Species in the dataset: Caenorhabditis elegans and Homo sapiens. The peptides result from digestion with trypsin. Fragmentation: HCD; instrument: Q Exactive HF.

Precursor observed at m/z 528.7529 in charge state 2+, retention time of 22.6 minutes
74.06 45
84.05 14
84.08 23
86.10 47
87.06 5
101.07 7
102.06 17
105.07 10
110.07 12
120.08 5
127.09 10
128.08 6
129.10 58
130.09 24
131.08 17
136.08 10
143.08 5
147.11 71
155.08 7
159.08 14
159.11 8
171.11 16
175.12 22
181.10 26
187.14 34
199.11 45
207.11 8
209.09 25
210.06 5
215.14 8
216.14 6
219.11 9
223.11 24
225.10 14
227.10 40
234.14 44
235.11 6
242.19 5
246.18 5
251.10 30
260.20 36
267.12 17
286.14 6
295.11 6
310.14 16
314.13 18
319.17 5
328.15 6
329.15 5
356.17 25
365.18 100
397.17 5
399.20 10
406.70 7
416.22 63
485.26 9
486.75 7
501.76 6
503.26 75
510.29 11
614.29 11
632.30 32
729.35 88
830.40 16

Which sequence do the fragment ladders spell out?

The precursor at m/z 528.7529 with charge 2+ has a neutral mass of 1055.491 Da.

The y series goes from the C-terminus, and its starting value is water plus a proton (19.018):
y1 175.12: +156.10 = R
y3 319.17: +144.05 = maybe G + S; order not shown
y4 416.22: +97.05 = P
y5 503.26: +87.04 = S
y6 632.30: +129.04 = E
y7 729.35: +97.05 = P
y8 830.40: +101.05 = T
Intact peptide (MH+) less the final y ion: 226.10 = maybe E + P; order not shown

Beginning at a proton (1.007), read the b ions from the N-terminus:
b2 227.10: +226.09 = maybe E + P; order not shown
b3 328.15: +101.05 = T

From these steps alone: [gap 226.09]TPESP[gap 144.05]R.

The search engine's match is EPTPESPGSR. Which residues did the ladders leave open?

Gap 226.09 -> EP (226.095)
Gap 144.05 -> GS (144.053)
Calculated mass 1055.488 Da; observed 1055.491 Da.

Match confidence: confident, 99%
Fragment assignments: {"74.06": "immonium T", "84.05": "immonium E-H2O", "102.06": "a1+", "127.09": "int(PG-CO)", "155.08": "int(PG)", "175.12": "y1+", "199.11": "a2+", "209.09": "b2-H2O+", "227.10": "b2+", "310.14": "b3-H2O+", "314.13": "int(PES)", "319.17": "y3+", "328.15": "b3+", "329.15": "int(SPGS)", "356.17": "y7-H2O++", "365.18": "y7++", "399.20": "y4-NH3+", "406.70": "y8-H2O++", "416.22": "y4+", "503.26": "y5+", "614.29": "y6-H2O+", "632.30": "y6+", "729.35": "y7+", "830.40": "y8+"}